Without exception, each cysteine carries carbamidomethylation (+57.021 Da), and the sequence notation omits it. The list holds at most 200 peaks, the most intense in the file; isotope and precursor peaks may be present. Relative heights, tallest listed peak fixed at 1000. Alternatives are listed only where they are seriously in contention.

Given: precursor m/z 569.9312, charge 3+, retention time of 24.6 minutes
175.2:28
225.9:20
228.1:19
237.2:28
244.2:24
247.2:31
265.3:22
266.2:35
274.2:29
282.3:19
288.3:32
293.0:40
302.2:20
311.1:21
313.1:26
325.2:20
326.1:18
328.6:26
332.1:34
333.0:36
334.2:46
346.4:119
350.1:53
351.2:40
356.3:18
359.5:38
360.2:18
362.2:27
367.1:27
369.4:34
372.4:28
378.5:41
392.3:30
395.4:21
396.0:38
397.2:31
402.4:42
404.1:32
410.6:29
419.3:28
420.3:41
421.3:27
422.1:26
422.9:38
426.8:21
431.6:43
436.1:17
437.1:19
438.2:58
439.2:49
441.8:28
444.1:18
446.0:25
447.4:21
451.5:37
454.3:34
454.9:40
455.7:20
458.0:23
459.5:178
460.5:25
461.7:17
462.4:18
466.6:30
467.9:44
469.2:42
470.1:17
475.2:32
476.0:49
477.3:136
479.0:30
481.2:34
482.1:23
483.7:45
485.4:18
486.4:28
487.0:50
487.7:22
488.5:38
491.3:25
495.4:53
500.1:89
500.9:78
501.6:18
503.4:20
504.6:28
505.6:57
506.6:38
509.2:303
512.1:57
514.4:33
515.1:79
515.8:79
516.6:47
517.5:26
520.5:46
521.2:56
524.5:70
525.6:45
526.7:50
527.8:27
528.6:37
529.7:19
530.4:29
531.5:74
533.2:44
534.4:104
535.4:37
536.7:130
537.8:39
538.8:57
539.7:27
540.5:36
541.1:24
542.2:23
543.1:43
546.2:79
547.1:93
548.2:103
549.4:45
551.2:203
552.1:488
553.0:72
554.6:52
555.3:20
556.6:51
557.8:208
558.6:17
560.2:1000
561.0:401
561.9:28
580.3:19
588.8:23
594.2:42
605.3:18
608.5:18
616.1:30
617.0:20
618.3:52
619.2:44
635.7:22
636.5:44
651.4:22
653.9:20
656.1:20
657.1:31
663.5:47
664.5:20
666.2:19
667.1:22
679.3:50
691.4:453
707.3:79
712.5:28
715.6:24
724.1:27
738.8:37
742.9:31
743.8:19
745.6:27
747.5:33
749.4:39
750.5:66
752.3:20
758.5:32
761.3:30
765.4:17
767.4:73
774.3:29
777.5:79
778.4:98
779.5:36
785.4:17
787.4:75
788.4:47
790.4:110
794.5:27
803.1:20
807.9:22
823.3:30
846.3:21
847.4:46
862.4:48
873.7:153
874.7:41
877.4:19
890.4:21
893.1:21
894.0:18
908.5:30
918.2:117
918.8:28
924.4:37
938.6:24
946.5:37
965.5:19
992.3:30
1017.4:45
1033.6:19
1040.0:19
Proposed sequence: LTCSSSPNAVCENIR 99%
PTMs: only the fixed ones
Error: +0.1 ppm
Matched intensity: 13%
Bonds covered: 5 of 14
Fragment ions: 175.2 = y1 | 691.4 = y5 | 346.4 = y5^2 | 790.4 = y6 | 536.7 = y9^2 | 847.4 = b8 | 459.5 = b9^2 | 509.2 = b10^2

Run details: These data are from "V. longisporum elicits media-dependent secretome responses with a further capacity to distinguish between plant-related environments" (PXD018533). Taxon: Verticillium longisporum. Recorded for this sample: strain: Vl43; material: culture supernatant (exoproteome); medium: simulated xylem medium; time: 4 days in test medium after 4 days pre-culture. Protein digestion was performed with trypsin. Peptides were fragmented with CID and the spectra were recorded on LTQ Orbitrap Velos. Fragments were measured at unit resolution, so match them within 0.5 m/z.